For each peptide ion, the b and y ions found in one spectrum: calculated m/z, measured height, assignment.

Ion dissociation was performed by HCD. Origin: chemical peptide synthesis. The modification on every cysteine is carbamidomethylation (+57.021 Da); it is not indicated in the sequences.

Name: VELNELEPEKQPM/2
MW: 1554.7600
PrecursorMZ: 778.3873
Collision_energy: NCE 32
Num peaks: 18
150.058 60 y1
229.118 380 b2
247.111 999 y2
342.202 70 b3
375.170 40 y3
456.245 50 b4
503.265 50 y4
585.288 90 b5
698.372 40 b6
729.360 250 y6
827.415 60 b7
858.403 40 y7
971.487 30 y8
1100.529 20 y9
1181.605 20 b10
1214.572 30 y10
1309.663 140 b11
1327.656 20 y11

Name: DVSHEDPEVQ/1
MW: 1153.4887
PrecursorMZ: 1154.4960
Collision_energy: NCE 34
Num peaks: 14
147.076 60 y1
215.103 40 b2
246.145 130 y2
302.135 20 b3
439.194 450 b4
472.240 180 y4
568.236 559 b5
587.267 30 y5
683.263 999 b6
780.316 40 b7
853.369 60 y7
909.358 220 b8
940.401 30 y8
1008.427 90 b9

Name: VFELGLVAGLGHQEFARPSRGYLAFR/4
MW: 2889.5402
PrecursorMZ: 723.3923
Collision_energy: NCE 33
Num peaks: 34
175.119 135 y1
247.144 459 b2
376.187 297 b3
489.271 27 b4
533.793 54 y9 2+
546.292 40 b5
611.844 13 y10 2+
612.320 67 y15 3+
631.327 108 y16 3+
659.376 40 b6
669.022 27 y17 3+
669.372 81 y5
670.358 27 b19 3+
688.029 405 y18 3+
711.708 702 y19 3+
720.897 54 y12 2+
726.393 40 y6
744.731 621 y20 3+
782.426 257 y21 3+
795.754 108 b22 3+
801.433 999 y22 3+
833.448 67 b23 3+
839.128 526 y23 3+
849.447 54 y14 2+
882.142 472 y24 3+
882.494 688 y7
917.977 40 y15 2+
931.165 95 y25 3+
946.487 108 y16 2+
1003.029 13 y17 2+
1031.540 81 y18 2+
1067.059 108 y19 2+
1116.593 81 y20 2+
1201.646 27 y22 2+

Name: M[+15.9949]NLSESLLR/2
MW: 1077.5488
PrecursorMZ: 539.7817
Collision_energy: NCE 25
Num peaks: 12
175.119 90 y1
262.086 529 b2
288.203 80 y2
375.170 450 b3
401.287 50 y3
462.202 50 b4
488.319 240 y4
591.244 10 b5
617.362 280 y5
704.394 999 y6
817.478 360 y7
931.521 90 y8

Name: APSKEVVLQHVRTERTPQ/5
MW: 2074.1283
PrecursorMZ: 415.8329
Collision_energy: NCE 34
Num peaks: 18
147.076 599 y1
169.097 50 b2
244.129 240 y2
256.129 20 b3
345.177 140 y3
375.204 120 y9 3+
444.238 170 y7 2+
455.585 60 y11 3+
493.773 270 y8 2+
501.278 70 y4
562.302 709 y9 2+
607.343 50 y15 3+
626.331 779 y10 2+
682.873 999 y11 2+
731.368 40 y6
732.408 460 y12 2+
781.942 240 y13 2+
846.463 310 y14 2+

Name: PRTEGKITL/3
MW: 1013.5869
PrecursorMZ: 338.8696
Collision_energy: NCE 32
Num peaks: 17
127.584 70 b2 2+
132.102 649 y1
178.108 30 b3 2+
233.150 300 y2
242.629 60 b4 2+
254.161 669 b2
271.140 40 b5 2+
335.188 210 b6 2+
355.209 170 b3
391.730 190 b7 2+
442.253 50 b8 2+
459.274 30 y8 2+
484.251 370 b4
531.350 50 y5
541.273 699 b5
669.368 999 b6
782.452 20 b7

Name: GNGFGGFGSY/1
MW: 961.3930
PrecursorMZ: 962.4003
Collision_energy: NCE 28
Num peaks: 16
172.072 82 b2
182.081 246 y1
229.093 229 b3
269.113 377 y2
326.135 491 y3
376.162 262 b4
433.183 311 b5
490.204 279 b6
530.225 442 y5
587.246 999 y6
637.273 328 b7
694.294 164 b8
734.314 410 y7
781.326 344 b9
791.336 655 y8
905.379 65 y9

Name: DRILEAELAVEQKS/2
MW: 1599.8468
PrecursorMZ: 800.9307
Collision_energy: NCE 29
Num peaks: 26
106.050 75 y1
234.145 649 y2
272.135 75 b2
362.203 275 y3
414.217 125 b7 2+
470.759 375 b8 2+
491.246 250 y4
498.303 75 b4
506.277 325 b9 2+
555.811 75 b10 2+
590.314 125 y5
620.333 100 b11 2+
627.346 200 b5
661.352 125 y6
684.362 50 b12 2+
698.383 150 b6
743.417 300 y13 2+
748.409 100 b13 2+
774.436 50 y7
827.426 549 b7
940.510 425 b8
974.515 50 y9
1011.547 874 b9
1110.615 774 b10
1239.658 999 b11
1367.717 425 b12

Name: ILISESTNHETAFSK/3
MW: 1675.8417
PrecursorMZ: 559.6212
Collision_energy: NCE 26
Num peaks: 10
227.175 200 b2
234.145 30 y2
340.259 10 b3
561.265 40 y10 2+
625.786 60 y11 2+
669.302 380 y12 2+
725.844 999 y13 2+
782.386 200 y14 2+
819.400 10 y7
1121.522 10 y10

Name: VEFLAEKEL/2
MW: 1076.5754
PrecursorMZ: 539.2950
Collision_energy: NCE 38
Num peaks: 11
132.102 87 y1
229.118 999 b2
376.187 119 b3
389.239 369 y3
518.282 119 y4
560.308 11 b5
589.319 261 y5
702.403 98 y6
849.472 76 y7
946.488 22 b8
978.514 22 y8

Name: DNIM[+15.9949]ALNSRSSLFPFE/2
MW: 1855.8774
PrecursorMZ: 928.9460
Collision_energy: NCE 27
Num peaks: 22
148.060 20 y1
230.077 70 b2
295.129 130 y2
343.161 50 b3
392.182 999 y3
490.197 50 b4
539.250 200 y4
561.234 40 b5
603.283 20 b11 2+
659.825 20 b12 2+
674.318 20 b6
733.359 20 b13 2+
781.885 30 b14 2+
982.499 10 y8
1031.494 20 b9
1069.531 30 y9
1183.574 60 y10
1205.558 20 b11
1296.658 30 y11
1318.642 90 b12
1367.695 30 y12
1465.710 140 b13

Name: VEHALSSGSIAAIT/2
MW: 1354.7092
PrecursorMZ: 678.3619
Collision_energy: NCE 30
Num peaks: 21
120.066 50 y1
229.118 20 b2
233.150 380 y2
304.187 30 y3
366.177 80 b3
375.224 20 y4
434.712 140 b9 2+
437.214 140 b4
491.254 430 b10 2+
526.772 819 b11 2+
550.298 200 b5
562.291 270 b12 2+
618.833 10 b13 2+
637.330 110 b6
724.362 50 b7
781.384 50 b8
868.416 500 b9
981.500 180 b10
1052.537 470 b11
1123.574 999 b12
1236.658 20 b13

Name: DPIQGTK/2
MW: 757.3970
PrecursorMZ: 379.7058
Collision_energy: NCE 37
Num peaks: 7
147.113 999 y1
213.087 304 b2
248.160 290 y2
305.182 767 y3
322.192 72 y6 2+
433.241 376 y4
546.325 507 y5

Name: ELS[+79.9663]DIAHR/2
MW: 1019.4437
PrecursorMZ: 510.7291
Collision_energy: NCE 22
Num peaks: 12
175.119 380 y1
243.134 250 b2
312.178 450 y2
383.215 999 y3
389.666 420 y6 2+
446.208 160 y7 2+
496.299 500 y4
525.159 90 b4
611.326 250 y5
638.243 40 b5
778.324 519 y6
846.339 80 b7